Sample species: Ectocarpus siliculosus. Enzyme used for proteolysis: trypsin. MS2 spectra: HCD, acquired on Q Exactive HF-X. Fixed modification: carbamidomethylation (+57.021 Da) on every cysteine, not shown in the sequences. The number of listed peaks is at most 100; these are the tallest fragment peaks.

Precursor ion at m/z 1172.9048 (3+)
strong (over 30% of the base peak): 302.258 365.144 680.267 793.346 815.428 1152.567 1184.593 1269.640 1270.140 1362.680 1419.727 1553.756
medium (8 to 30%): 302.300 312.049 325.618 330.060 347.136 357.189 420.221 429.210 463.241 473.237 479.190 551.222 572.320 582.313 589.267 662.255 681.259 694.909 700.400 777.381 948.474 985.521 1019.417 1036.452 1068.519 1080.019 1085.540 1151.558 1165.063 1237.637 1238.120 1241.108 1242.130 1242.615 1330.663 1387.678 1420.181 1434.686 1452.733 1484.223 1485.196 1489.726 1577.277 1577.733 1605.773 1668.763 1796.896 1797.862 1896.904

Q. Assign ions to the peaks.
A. {"b3-H2O": 347.136, "int(LWG)": 357.189, "b3": 365.144, "int(WEL)": 429.210, "y3": 463.241, "int(PLFD)": 473.237, "int(YWE)": 479.190, "b4": 551.222, "b5-H2O": 662.255, "b5": 680.267, "int(PLFDVK)": 700.400, "y13 2+": 777.381, "b6": 793.346, "y16 2+": 948.474, "b8-NH3": 1019.417, "b8": 1036.452, "y8": 1068.519, "b20 2+": 1151.558, "y20 2+": 1184.593, "y22-CH4SO 2+": 1237.637, "y21 2+": 1241.108, "y22 2+": 1269.640, "y22 2+ isotope": 1270.140, "y23 2+": 1362.680, "b12-NH3": 1489.726, "y13": 1553.756, "y14": 1668.763, "y15": 1796.896}

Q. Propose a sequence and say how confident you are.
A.
- NSYWELWGLPLFDVKDPAAVM[Oxidation]YELAECRK	99%

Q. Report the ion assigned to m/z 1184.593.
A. m/z 1184.593 is y20 2+: the last 20 residues (PLFDVKDPAAVMYELAECRK), charge 2+.

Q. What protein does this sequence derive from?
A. Ribulose bisphosphate carboxylase small subunit (rbcS, P24395), residues 45 to 73.

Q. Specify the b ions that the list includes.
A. b3, b4, b5, b6, b8 and b20.

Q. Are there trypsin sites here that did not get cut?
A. 2: after K15 and R28.